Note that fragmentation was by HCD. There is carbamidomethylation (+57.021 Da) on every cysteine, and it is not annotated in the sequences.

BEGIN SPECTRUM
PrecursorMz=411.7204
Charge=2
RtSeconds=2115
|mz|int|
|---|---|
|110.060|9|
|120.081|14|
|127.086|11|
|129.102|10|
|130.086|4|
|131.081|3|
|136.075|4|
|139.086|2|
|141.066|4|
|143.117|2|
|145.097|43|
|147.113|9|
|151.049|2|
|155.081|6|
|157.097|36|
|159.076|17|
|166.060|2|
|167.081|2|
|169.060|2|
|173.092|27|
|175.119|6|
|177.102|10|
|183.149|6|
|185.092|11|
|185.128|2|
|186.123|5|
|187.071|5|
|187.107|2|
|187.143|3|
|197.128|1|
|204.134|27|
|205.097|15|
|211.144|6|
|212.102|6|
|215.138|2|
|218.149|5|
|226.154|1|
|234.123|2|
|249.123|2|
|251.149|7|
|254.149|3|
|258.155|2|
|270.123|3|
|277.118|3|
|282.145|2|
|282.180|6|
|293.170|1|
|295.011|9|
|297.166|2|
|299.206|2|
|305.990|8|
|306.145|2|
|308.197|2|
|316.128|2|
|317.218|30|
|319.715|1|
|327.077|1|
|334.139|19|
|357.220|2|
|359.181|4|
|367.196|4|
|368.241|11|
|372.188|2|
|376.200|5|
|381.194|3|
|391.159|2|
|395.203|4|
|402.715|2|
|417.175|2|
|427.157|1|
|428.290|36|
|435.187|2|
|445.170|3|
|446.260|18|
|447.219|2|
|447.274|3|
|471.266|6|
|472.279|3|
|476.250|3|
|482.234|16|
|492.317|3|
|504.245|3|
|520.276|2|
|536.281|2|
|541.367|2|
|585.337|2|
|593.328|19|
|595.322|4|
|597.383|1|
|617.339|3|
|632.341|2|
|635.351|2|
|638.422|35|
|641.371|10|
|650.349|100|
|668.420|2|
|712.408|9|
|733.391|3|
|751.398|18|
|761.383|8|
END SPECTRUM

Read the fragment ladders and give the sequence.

From precursor m/z 411.7204 and charge 2+, the neutral mass comes to 821.426 Da.

In the y series, reading runs from the C-terminus and begins at water plus a proton (19.018):
y1 147.113: +128.095 = K
y2 204.134: +57.021 = G
y3 317.218: +113.084 = L/I
y4 446.260: +129.042 = E
y5 593.328: +147.068 = F
y6 650.349: +57.021 = G
y7 751.398: +101.049 = T
Difference between MH+ and the last y ion: 71.04 = A

Spectrum assigned to ATGFELGK (calc. 821.428 Da). Note that the steps do not separate L from I.

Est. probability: 0.99
Identified fragments: 120.081 (Imm-F) | 129.102 (y1-H2O) | 130.086 (y1-NH3) | 131.081 (internal TG-CO) | 141.066 (internal TG-H2O) | 145.097 (a2) | 147.113 (y1) | 155.081 (b2-H2O) | 159.076 (internal TG) | 173.092 (b2) | 177.102 (internal GF-CO) | 186.123 (y2-H2O) | 187.107 (y2-NH3) | 204.134 (y2) | 205.097 (internal GF) | 212.102 (b3-H2O) | 249.123 (internal FE-CO) | 277.118 (internal FE) | 297.166 (y5++) | 299.206 (y3-H2O) | 306.145 (internal TGF) | 316.128 (internal GFE-H2O) | 317.218 (y3) | 334.139 (internal GFE) | 367.196 (y7-H2O++) | 376.200 (y7++) | 402.715 (p-H2O++) | 435.187 (internal TGFE) | 446.260 (y4) | 593.328 (y5) | 632.341 (y6-H2O) | 650.349 (y6) | 733.391 (y7-H2O) | 751.398 (y7)